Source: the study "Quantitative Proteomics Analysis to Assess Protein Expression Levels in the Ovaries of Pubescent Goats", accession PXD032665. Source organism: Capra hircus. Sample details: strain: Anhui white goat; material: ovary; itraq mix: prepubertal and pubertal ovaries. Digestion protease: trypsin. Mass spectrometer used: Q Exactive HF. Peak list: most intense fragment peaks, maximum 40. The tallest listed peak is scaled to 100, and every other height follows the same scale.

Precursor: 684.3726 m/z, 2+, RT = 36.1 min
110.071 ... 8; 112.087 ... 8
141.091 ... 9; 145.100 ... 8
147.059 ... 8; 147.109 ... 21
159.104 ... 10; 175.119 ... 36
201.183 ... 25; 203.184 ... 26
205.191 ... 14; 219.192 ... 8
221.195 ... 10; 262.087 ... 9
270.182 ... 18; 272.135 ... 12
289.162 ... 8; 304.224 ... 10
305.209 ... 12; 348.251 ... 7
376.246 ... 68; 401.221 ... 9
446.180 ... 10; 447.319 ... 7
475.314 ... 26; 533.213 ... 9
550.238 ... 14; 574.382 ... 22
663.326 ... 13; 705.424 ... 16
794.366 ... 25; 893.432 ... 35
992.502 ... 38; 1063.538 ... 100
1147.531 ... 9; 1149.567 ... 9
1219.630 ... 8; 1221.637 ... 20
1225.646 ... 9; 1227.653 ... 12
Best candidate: [iTRAQ8plex]-AVVMISC[Propionamide]NR - fair
Observed mass: 1366.731 Da
What each peak is: immonium R-NH3 112.087; y1+ 175.119; int SC[Propionamide] 262.087; y2-NH3+ 272.135; y2+ 289.162; a1+ 348.251; b1+ 376.246; y3-NH3+ 446.180; a2+ 447.319; b2+ 475.314; y4-NH3+ 533.213; y4+ 550.238; b3+ 574.382; y5+ 663.326; b4+ 705.424; y6+ 794.366; y7+ 893.432; y8+ 992.502